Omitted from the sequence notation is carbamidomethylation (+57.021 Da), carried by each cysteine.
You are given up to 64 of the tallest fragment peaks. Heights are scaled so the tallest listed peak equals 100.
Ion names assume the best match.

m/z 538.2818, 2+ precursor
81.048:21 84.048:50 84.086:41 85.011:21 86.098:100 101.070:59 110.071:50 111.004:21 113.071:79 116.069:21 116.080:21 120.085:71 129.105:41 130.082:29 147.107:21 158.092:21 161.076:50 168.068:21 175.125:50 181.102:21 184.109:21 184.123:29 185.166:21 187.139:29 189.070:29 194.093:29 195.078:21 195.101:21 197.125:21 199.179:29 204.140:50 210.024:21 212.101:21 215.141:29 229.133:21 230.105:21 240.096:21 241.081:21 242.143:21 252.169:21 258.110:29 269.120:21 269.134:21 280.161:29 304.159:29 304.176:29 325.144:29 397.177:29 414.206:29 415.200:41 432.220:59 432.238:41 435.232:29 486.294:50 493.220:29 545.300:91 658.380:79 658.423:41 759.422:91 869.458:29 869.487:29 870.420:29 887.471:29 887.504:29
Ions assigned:
  175.125 y1
  304.159 y2
  432.220 y3
  545.300 y4
  658.380 y5
  759.422 y6
  887.504 y7
  189.070 b2
  158.092 y1-NH3
  414.206 y3-H2O
  415.200 y3-NH3
  869.487 y7-H2O
  435.232 y7-H2O++
  161.076 a2
  86.098 immonium L/I
  101.070 immonium Q
Peptide: GMQTIIQER
Estimated probability: 0.99
Mods: none
Chemical formula: C44H78N14O15S
Precursor error: -0.1 ppm
Matched intensity: 36%
Bond coverage: 7 of 8
Residues the ladder does not order: G1-M2

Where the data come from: Sample conditions: organism: Helicobacter pylori. Digested with trypsin.